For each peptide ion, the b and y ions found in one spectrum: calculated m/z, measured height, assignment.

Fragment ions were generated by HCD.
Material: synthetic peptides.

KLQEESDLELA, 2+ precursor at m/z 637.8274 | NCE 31
#1 203.139|30 [y2]
#2 242.186|2 [b2]
#3 332.182|1 [y3]
#4 370.245|5 [b3]
#5 415.698|2 [b7++]
#6 472.240|1 [b8++]
#7 499.287|3 [b4]
#8 536.761|1 [b9++]
#9 628.330|5 [b5]
#10 715.362|4 [b6]
#11 830.389|41 [b7]
#12 943.473|38 [b8]
#13 1072.516|100 [b9]
#14 1185.600|1 [b10]

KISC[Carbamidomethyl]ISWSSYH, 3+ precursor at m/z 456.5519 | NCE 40
#1 156.077|100 [y1]
#2 160.074|1 [y2++]
#3 242.186|6 [b2]
#4 319.140|15 [y2]
#5 329.218|4 [b3]
#6 345.186|1 [b6++]
#7 406.172|8 [y3]
#8 489.249|11 [b4]
#9 493.204|15 [y4]
#10 602.333|2 [b5]
#11 679.283|4 [y5]
#12 689.365|1 [b6]
#13 766.315|2 [y6]

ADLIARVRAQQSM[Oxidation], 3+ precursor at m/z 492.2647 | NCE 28
#1 166.053|46 [y1]
#2 187.071|25 [b2]
#3 253.085|23 [y2]
#4 300.155|9 [b3]
#5 413.239|1 [b4]
#6 448.277|4 [b8++]
#7 483.796|1 [b9++]
#8 496.259|2 [y8++]
#9 531.777|30 [y9++]
#10 547.825|21 [b10++]
#11 588.319|59 [y10++]
#12 611.854|88 [b11++]
#13 640.378|3 [b6]
#14 644.861|100 [y11++]
#15 655.370|86 [b12++]
#16 702.375|52 [y12++]

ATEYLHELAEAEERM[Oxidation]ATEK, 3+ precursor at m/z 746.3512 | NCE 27
#1 147.113|19 [y1]
#2 173.092|17 [b2]
#3 276.155|7 [y2]
#4 302.135|17 [b3]
#5 377.203|3 [y3]
#6 440.713|14 [y7++]
#7 465.198|18 [b4]
#8 540.753|12 [y9++]
#9 578.282|7 [b5]
#10 605.274|3 [y10++]
#11 640.793|9 [y11++]
#12 697.335|13 [y12++]
#13 715.341|10 [b6]
#14 751.377|4 [y6]
#15 761.856|32 [y13++]
#16 821.889|9 [b14++]
#17 830.386|100 [y14++]
#18 844.384|9 [b7]
#19 886.928|46 [y15++]
#20 895.407|3 [b15++]
#21 930.925|4 [b16++]
#22 957.468|9 [b8]
#23 968.459|30 [y16++]
#24 981.449|7 [b17++]
#25 1009.462|4 [y8]
#26 1028.505|3 [b9]
#27 1032.981|27 [y17++]
#28 1045.970|11 [b18++]
#29 1080.499|3 [y9]
#30 1083.505|4 [y18++]
#31 1157.547|8 [b10]
#32 1209.542|3 [y10]
#33 1357.627|6 [b12]

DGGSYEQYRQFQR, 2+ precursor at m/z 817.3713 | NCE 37
#1 173.056|7 [b2]
#2 175.119|33 [y1]
#3 230.077|13 [b3]
#4 303.178|6 [y2]
#5 317.109|12 [b4]
#6 449.238|1 [y6++]
#7 450.246|8 [y3]
#8 480.173|1 [b5]
#9 513.267|17 [y7++]
#10 578.305|15 [y4]
#11 609.215|2 [b6]
#12 659.320|1 [y9++]
#13 702.836|1 [y10++]
#14 731.347|2 [y11++]
#15 759.858|100 [y12++]
#16 1056.438|4 [b9]
#17 1331.565|2 [b11]
#18 1459.624|4 [b12]